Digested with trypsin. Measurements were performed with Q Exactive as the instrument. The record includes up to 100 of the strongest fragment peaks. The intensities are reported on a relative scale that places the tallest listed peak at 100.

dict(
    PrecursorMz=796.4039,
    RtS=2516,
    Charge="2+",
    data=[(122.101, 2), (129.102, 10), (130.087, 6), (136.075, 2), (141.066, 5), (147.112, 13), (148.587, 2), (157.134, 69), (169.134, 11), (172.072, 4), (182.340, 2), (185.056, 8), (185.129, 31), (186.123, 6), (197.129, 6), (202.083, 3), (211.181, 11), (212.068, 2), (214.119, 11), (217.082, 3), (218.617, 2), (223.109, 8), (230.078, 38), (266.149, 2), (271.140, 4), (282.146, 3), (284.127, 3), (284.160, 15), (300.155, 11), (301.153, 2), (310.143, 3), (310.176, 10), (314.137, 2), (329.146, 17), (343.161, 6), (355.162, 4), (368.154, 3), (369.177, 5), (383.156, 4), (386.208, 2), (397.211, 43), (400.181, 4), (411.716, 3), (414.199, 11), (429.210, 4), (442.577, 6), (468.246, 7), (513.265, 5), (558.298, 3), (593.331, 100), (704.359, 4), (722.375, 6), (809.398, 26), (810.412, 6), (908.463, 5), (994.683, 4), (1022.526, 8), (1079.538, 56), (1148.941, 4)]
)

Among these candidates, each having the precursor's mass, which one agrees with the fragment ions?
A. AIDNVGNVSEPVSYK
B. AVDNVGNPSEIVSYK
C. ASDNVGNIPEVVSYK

The peptide is AIDNVGNVSEPVSYK (A).

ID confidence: 0.99
Interpreted peaks: y(1)-H2O = 129.102; y(1)-NH3 = 130.087; imm. Y = 136.075; y(1) = 147.112; a(2) = 157.134; internal PV-CO = 169.134; internal GN = 172.072; b(2) = 185.129; internal NV-CO = 186.123; internal PV = 197.129; internal DN-CO = 202.083; internal NV = 214.119; internal SE = 217.082; internal DN = 230.078; internal PVS-H2O = 266.149; internal NVG = 271.140; b(3)-H2O = 282.146; internal PVS = 284.160; b(3) = 300.155; internal NVS = 301.153; y(2) = 310.176; internal SEP = 314.137; internal DNV = 329.146; internal IDN = 343.161; y(3) = 397.211; b(4) = 414.199; b(5) = 513.265; y(5) = 593.331; y(6)-H2O = 704.359; y(6) = 722.375; y(7) = 809.398; y(8) = 908.463; y(9) = 1022.526; y(10) = 1079.538